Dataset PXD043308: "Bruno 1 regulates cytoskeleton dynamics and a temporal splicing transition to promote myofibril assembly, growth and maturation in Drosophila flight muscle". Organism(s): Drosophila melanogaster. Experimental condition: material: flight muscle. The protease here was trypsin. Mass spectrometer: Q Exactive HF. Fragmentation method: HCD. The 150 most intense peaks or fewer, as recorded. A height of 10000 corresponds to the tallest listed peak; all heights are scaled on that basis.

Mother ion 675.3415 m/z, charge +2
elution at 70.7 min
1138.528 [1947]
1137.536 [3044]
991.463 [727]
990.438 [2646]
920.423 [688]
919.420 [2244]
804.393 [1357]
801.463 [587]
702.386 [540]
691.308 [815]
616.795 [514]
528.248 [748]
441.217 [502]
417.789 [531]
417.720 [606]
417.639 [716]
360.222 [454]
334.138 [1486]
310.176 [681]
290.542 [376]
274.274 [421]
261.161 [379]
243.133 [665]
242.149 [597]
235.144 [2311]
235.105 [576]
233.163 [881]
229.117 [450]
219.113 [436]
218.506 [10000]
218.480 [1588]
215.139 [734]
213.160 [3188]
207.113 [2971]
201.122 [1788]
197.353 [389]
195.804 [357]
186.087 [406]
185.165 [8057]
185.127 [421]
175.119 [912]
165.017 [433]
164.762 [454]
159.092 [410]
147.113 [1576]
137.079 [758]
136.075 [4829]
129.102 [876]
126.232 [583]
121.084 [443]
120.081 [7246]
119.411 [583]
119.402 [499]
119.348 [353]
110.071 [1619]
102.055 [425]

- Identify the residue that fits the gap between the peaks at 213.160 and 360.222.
  The separation is 147.062, consistent with phenylalanine (F) at residue mass 147.068.

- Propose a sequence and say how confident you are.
  VLFADLYSMYK
Confidence: near certain, 99%
Other candidates: -

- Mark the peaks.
  185.165 a2, 120.081 Imm-F, 136.075 Imm-Y, 213.160 b2, 1137.536 y9, 919.420 y7, 201.122 internal DL-CO, 147.113 y1, 334.138 internal FAD, 804.393 y6, 233.163 internal LF-CO, 129.102 y1-H2O, 691.308 y5, 137.079 Imm-Y 13C, 528.248 y4, 920.423 y7 13C, 310.176 y2, 616.795 y10-H2O^2+, 441.217 y3, 360.222 b3, 229.117 internal DL, 121.084 Imm-F 13C, 219.113 internal FA, 261.161 internal LF

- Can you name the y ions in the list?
  y1, y2, y3, y4, y5, y6, y7 and y9.

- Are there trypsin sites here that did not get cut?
  No missed sites.